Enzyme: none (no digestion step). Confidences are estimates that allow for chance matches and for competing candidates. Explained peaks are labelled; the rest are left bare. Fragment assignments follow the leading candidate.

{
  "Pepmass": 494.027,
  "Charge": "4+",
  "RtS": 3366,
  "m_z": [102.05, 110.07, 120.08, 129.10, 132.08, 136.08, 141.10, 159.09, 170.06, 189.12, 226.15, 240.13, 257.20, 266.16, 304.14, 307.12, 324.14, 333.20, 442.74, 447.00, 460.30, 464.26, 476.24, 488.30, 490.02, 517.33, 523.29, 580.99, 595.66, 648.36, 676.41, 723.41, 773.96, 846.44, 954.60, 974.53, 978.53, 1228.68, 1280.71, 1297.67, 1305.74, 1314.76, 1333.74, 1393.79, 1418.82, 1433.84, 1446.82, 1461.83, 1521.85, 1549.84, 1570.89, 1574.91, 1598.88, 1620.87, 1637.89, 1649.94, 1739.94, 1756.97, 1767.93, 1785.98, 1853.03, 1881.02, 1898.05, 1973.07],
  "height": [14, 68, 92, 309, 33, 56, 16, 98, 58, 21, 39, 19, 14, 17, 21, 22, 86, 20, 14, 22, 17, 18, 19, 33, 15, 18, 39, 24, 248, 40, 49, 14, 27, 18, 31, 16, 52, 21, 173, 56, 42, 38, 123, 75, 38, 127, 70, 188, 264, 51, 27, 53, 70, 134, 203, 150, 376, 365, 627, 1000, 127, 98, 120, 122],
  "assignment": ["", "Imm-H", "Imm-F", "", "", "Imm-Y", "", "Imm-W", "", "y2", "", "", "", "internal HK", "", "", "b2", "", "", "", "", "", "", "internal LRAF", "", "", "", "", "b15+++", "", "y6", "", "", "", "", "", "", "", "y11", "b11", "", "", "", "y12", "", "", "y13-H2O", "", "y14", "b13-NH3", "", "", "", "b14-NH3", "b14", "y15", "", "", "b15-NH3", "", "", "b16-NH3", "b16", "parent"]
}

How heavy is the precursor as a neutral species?
1972.079 Da = 4 × (m/z − 1.00728).

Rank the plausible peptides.
- WHKGALYRIGDLRAFLG [very high]